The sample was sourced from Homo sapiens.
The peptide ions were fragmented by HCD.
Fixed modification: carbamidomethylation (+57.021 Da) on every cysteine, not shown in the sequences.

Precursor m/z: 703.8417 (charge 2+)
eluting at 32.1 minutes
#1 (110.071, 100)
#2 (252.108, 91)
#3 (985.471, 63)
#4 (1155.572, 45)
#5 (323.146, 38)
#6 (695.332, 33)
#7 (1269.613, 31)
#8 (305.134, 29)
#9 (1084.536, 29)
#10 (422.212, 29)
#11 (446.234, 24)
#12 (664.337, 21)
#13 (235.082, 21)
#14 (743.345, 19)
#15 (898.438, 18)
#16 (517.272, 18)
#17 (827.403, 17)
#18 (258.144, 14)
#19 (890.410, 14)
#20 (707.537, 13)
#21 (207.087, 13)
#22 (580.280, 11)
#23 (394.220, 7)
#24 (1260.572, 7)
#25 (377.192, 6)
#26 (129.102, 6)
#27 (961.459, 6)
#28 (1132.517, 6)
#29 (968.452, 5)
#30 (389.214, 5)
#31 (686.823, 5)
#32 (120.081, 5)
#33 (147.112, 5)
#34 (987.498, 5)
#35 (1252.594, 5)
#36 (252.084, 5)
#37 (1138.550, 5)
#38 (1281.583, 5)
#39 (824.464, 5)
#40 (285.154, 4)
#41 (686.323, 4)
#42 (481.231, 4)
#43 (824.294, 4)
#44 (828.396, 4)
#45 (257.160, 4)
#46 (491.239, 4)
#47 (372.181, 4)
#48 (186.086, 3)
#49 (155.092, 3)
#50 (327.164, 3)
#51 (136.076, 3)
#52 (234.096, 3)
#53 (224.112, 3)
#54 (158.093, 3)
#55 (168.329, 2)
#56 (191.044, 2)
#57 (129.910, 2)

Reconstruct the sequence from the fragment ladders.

The neutral mass calculated from the precursor m/z 703.8417 and charge 2+ is 1405.669 Da.

y series read C-terminus first; origin at water plus a proton (19.018):
y1 147.112: +128.094 = K
y3 389.214: +242.102 = a gap consistent with N + Q
y4 446.234: +57.020 = G
y5 517.272: +71.038 = A
y6 664.337: +147.065 = F
y7 827.403: +163.066 = Y
y8 898.438: +71.035 = A
y9 985.471: +87.033 = S
y10 1084.536: +99.065 = V
y11 1155.572: +71.036 = A
y12 1269.613: +114.041 = N
Last y ion to MH+: 137.06 = H

b ions: N-terminus first, starting mass one proton (1.007):
b2 252.108: +251.101 = a gap consistent with H + N
b3 323.146: +71.038 = A
b4 422.212: +99.066 = V
b6 580.280: +158.068 = a gap consistent with A + S, or G + T
b7 743.345: +163.065 = Y
b8 890.410: +147.065 = F
b9 961.459: +71.049 = A
b11 1132.517: +171.058 = a gap consistent with G + N
b12 1260.572: +128.055 = Q
The whole peptide (MH+ - H2O) lies 128.09 above the last b ion, matching K

The complement of y 389.214 lies 114.05 from b 1132.517: N

The match is the peptide HNAVSAYFAGNQK. Its calculated mass is 1405.674 Da.

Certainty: 99%
Assignments: 110.07 H immonium; 120.08 F immonium; 129.10 y1-H2O; 136.08 Y immonium; 147.11 y1; 158.09 int(NA-CO); 186.09 int(NA); 224.11 a2; 234.10 b2-H2O; 235.08 b2-NH3; 252.11 b2; 257.16 y2-H2O; 258.14 y2-NH3; 285.15 int(NAV); 305.13 b3-H2O; 323.15 b3; 372.18 b7++; 389.21 y3; 394.22 a4; 422.21 b4; 446.23 y4; 481.23 b9++; 491.24 b5-H2O; 517.27 y5; 580.28 b6; 664.34 y6; 695.33 precursor-NH3++; 743.35 b7; 827.40 y7; 890.41 b8; 898.44 y8; 961.46 b9; 968.45 y9-NH3; 985.47 y9; 1084.54 y10; 1132.52 b11; 1138.55 y11-NH3; 1155.57 y11; 1252.59 y12-NH3; 1260.57 b12; 1269.61 y12